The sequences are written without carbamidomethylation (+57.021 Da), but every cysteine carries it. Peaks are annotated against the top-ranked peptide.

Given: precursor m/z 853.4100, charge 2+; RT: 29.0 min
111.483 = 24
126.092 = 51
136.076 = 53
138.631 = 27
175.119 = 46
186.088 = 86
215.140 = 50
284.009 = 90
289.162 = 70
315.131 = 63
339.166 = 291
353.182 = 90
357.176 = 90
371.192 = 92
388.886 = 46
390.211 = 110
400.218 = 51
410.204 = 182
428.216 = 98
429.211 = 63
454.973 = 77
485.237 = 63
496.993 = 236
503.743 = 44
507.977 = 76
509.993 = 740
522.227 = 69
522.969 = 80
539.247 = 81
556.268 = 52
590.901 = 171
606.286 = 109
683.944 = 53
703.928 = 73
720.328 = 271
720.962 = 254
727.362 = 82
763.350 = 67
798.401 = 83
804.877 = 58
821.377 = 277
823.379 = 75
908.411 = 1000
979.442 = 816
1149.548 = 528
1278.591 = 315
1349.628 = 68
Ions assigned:
| m/z | ion |
|---|---|
| 175.119 | y1 +R |
| 289.162 | y2 +N |
| 390.211 | y3 +T |
| 606.286 | y5 +SE |
| 720.328 | y6 +N |
| 821.377 | y7 +T |
| 908.411 | y8 +S |
| 979.442 | y9 +A |
| 1149.548 | y10 +K(+42.01) |
| 1278.591 | y11 +E |
| 1349.628 | y12 +A |
| 357.176 | b3 +ELN |
| 428.216 | b4 +A |
| 727.362 | b6 +EK(+42.01) |
| 798.401 | b7 +A |
| 339.166 | b3-H2O |
| 410.204 | b4-H2O |
| 539.247 | b5-H2O |
| 485.237 | b9-NH3++ |
| 215.140 | a2 |
| 400.218 | a4 |
| 186.088 | int. NA |
| 315.131 | int. NAE |
| 353.182 | int. AEK(+42.01)-H2O |
| 371.192 | int. AEK(+42.01) |
| 126.092 | Imm-K(ac)-NH3 |
Assignment: ELNAEK(+42.01)ASTNSETNR
Estimated confidence: 90%
Modified residues: acetylation on K6
Precursor mass error: +8.2 ppm
Matched intensity: 68%

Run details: The material is from Homo sapiens. Protease: trypsin. Fragmentation | HCD.